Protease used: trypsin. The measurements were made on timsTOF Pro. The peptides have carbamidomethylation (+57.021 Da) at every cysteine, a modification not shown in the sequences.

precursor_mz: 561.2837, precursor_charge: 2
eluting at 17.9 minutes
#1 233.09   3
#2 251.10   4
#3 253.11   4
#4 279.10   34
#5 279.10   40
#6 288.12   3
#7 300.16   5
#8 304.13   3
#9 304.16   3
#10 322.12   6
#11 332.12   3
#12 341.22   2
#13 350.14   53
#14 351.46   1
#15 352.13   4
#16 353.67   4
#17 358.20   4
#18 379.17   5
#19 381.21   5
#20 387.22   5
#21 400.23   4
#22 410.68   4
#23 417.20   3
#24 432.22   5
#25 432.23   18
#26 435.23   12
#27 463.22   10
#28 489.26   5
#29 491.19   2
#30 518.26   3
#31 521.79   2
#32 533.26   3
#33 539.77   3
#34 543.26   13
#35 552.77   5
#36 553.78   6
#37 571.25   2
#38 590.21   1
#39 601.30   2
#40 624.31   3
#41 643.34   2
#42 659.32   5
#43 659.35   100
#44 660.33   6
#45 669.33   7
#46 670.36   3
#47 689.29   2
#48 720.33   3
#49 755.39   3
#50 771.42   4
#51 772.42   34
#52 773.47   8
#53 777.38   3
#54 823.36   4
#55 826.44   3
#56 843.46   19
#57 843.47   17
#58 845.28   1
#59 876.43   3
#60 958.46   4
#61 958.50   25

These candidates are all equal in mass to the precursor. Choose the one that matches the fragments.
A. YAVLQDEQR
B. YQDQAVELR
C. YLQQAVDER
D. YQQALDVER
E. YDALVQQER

Answer: E, YDALVQQER. Per candidate, the matched b and y ions number 2 for A, 1 for B, 3 for C, 3 for D and 9 for E.

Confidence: firm
What each peak is: 251.10 -> a(2); 279.10 -> b(2); 300.16 -> internal-DAL; 304.16 -> y(2); 341.22 -> internal-LVQ; 350.14 -> b(3); 432.22 -> y(3); 435.23 -> a(4); 463.22 -> b(4); 552.77 -> precursor-NH3++; 659.35 -> y(5); 772.42 -> y(6); 826.44 -> y(7)-NH3; 843.47 -> y(7); 958.50 -> y(8)